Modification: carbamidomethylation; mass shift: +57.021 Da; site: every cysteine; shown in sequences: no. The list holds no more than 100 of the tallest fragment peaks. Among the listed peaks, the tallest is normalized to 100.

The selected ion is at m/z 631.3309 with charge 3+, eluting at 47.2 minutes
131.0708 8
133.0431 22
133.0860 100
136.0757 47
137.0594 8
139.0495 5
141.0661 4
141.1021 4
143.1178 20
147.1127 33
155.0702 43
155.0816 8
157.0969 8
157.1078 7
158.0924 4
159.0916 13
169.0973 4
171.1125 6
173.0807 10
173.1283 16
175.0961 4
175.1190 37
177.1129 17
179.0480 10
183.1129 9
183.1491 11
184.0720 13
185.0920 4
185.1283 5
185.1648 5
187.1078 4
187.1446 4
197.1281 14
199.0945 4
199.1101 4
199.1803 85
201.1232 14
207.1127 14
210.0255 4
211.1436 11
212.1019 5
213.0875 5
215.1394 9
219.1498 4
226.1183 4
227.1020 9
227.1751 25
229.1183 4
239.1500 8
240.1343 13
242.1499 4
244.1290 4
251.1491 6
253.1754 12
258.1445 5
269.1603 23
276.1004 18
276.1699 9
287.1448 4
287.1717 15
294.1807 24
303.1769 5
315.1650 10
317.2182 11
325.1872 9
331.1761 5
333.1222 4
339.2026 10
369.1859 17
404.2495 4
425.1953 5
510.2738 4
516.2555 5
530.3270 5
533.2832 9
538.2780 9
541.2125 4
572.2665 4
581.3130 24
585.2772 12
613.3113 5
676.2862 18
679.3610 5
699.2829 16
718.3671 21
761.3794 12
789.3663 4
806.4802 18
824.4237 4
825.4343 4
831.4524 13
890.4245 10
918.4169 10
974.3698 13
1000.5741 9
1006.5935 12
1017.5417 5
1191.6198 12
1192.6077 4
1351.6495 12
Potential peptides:
1. ILGSGICSSSVLHGMVFK [secure]
Formula: C83H138N22O24S2 | Calculated mass: 1890.9696 Da | Intensity explained: 28% | Backbone bonds with an ion: 10 of 17 | Residues whose order the peaks leave open: G3-S4, G5-I6, S8-V11, G14-M15
Peak annotations:
147.1127: y1
294.1807: y2
197.1281: y3(2+)
581.3130: y5
718.3671: y6
831.4524: y7
1191.6198: y11
1351.6495: y12
761.3794: y14(2+)
227.1751: b2
276.1699: y2-H2O
199.1803: a2
240.1343: internal-LGS-H2O
258.1445: internal-LGS
315.1650: internal-LGSG
425.1953: internal-HGMV
133.0431: immonium C(cam)

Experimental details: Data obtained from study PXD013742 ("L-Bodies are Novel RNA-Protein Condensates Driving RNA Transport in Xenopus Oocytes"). Species: Xenopus laevis. Sample conditions: material: oocyte lysate, cross-linked, size-exclusion void-volume fractions; time: stage II oocyte. The digest was prepared with trypsin. Instrument of acquisition: Q Exactive.